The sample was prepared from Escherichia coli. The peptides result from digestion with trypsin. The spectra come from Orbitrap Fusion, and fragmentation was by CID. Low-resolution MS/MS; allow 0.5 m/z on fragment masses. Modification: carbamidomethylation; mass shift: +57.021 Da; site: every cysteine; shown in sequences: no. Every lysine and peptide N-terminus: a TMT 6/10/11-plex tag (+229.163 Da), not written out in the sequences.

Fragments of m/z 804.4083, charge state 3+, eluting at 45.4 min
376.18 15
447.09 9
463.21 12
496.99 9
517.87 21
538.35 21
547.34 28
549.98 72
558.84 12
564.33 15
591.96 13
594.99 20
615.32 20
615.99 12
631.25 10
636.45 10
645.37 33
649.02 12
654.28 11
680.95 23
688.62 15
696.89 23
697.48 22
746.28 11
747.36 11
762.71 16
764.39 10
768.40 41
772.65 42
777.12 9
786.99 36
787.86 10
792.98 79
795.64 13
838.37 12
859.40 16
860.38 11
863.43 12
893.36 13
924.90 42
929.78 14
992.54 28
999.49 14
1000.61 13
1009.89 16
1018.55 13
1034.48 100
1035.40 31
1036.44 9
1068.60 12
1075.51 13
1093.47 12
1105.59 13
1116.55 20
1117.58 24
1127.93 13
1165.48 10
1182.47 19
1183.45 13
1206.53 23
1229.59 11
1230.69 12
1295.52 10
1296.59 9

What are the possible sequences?
GCAIDIGTVIDNDNCTSK
Estimated probability: 0.99

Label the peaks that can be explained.
376.18 (y1), 447.09 (b2), 463.21 (y2), 549.98 (b9-H2O++), 558.84 (b9++), 564.33 (y3), 591.96 (y8++), 615.32 (b10++), 631.25 (b4), 746.28 (b5), 777.12 (y12++), 838.37 (y5), 859.40 (b6), 860.38 (b6 13C), 924.90 (b15++), 999.49 (b8-H2O), 1018.55 (b17++), 1116.55 (b9), 1165.48 (y8-NH3), 1182.47 (y8), 1183.45 (y8 13C), 1229.59 (b10), 1295.52 (y9), 1296.59 (y9 13C)

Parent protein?
UPF0381 protein YiiS (yiiS, P32162), residues 12 to 29.

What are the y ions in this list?
y1, y2, y3, y5, y8, y9 and y12.

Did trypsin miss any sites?
Zero missed sites.

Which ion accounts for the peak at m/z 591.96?
The peak at m/z 591.96 is assigned to y8++, which represents the last 8 residues (DNDNCTSK), charge 2+.